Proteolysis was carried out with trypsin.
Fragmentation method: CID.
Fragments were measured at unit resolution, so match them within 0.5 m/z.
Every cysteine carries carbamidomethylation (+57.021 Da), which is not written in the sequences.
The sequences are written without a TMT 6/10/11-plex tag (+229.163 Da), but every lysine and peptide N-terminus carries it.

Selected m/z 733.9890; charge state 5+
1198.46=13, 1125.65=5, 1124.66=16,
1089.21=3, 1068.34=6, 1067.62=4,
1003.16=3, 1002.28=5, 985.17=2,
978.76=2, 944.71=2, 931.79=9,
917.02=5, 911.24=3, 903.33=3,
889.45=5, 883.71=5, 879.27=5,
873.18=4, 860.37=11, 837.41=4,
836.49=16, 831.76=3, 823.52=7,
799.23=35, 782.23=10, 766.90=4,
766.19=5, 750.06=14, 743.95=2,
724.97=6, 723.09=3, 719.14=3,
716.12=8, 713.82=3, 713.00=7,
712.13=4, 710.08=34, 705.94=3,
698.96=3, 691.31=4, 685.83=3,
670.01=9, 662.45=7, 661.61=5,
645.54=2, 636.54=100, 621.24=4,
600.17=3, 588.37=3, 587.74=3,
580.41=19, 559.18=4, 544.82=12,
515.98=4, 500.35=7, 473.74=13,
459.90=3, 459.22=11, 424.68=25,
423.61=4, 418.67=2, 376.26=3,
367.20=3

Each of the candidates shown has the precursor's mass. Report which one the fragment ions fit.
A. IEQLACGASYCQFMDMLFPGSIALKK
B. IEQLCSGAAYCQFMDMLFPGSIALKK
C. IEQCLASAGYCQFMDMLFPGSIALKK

Candidate B, IEQLCSGAAYCQFMDMLFPGSIALKK. Matched b and y fragment ions: 21 for A, 24 for B and 22 for C.

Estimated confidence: near certain
Peaks accounted for:
ion	m/z
y(1)	376.26
y(4)(2+)	459.22
b(8)(2+)	544.82
b(9)(2+)	580.41
y(8)(2+)	636.54
y(9)(2+)	710.08
y(16)(3+)	782.23
y(17)(3+)	836.49
y(18)(3+)	860.37
y(21)(3+)	931.79
b(17)(2+)	1124.66
b(18)(2+)	1198.46